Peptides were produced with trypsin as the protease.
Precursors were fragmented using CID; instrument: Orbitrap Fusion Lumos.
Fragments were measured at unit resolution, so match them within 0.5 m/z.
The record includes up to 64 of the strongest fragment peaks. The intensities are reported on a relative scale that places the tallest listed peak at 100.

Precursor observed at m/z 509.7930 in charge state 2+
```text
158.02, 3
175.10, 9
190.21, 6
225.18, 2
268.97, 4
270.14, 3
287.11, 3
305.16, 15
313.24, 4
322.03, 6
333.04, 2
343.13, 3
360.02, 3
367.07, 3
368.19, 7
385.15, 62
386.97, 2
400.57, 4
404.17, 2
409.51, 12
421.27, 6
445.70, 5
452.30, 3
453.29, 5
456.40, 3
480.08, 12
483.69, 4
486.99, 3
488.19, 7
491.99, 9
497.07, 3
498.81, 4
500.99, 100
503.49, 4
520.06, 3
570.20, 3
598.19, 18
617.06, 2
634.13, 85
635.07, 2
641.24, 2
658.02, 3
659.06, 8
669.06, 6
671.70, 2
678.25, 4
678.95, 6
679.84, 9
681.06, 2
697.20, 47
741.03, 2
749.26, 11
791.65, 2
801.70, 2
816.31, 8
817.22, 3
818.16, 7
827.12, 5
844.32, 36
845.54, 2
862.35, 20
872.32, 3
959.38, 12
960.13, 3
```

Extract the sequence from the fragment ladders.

Precursor m/z 509.7930 at 2+ works out to 1017.571 Da neutral mass.

y ladder (C-terminus first), start = water + proton (19.018):
y1 175.10: +156.08 = R
y2 322.03: +146.93 = F
y3 421.27: +99.24 = V
y5 634.13: +212.86 = possibly G + R, or N + V
y6 749.26: +115.13 = D
y7 862.35: +113.09 = L/I
Remainder from the last y ion to MH+: 156.23 = R

Series: b; read from: N-terminus; start: a proton (1.007):
b(n) 385.15: +384.14 = possibly C(+125.05) + R
b(n) 598.19: +213.04 = possibly G + R, or N + V
b(n) 697.20: +99.01 = V
b(n) 844.32: +147.12 = F
From the final b ion to the whole peptide (MH+ minus water): 156.25 = R

Putting the steps together: RLD<gap 213.04>VFR. This is not a full sequence. L = Leu or Ile.

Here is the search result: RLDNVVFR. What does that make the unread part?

NV accounts for the 213.04 gap (calc. 213.111).
Calculated mass 1017.572 Da; observed 1017.571 Da.

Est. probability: 99%
Fragment matches: prec-H2O++ = 500.99 | y5+ = 634.13 | b3+ = 385.15 | b6+ = 697.20 | b7+ = 844.32 | y7+ = 862.35 | b5+ = 598.19 | y2-NH3+ = 305.16 | y6+ = 749.26 | y1+ = 175.10 | a7+ = 816.31 | b3-NH3+ = 368.19 | y3+ = 421.27 | y2+ = 322.03 | a5+ = 570.20 | y1-NH3+ = 158.02 | b3-H2O+ = 367.07 | y5+ M+1 = 635.07 | y3-NH3+ = 404.17